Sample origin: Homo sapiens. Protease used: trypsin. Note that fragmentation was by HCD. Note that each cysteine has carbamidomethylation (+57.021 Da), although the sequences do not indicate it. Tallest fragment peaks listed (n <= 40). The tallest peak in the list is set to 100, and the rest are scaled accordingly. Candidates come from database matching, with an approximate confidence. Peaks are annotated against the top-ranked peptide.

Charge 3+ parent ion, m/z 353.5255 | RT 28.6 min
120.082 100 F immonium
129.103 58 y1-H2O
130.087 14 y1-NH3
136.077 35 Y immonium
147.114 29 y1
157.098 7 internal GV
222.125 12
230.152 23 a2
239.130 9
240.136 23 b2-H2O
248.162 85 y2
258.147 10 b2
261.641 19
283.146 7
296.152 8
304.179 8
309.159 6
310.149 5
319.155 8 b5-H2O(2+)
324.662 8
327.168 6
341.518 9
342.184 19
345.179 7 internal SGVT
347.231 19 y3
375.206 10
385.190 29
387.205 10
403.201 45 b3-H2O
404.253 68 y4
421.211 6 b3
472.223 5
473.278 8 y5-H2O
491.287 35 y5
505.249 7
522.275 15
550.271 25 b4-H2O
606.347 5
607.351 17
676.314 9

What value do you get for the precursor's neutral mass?
1057.555 Da, where the mass equals 3 times (m/z − 1.00728).

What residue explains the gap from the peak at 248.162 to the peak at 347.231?
Measured gap 99.069 versus residue mass 99.068: a match to valine (V).

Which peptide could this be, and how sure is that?
1. EKYFSGVTK 99%

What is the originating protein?
tRNA (guanine(10)-N(2))-methyltransferase TRMT11 (TRMT11, Q7Z4G4), residues 444 to 452.

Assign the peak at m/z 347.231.
The signal at m/z 347.231 is annotated y3: the last 3 residues (VTK), charge 1+.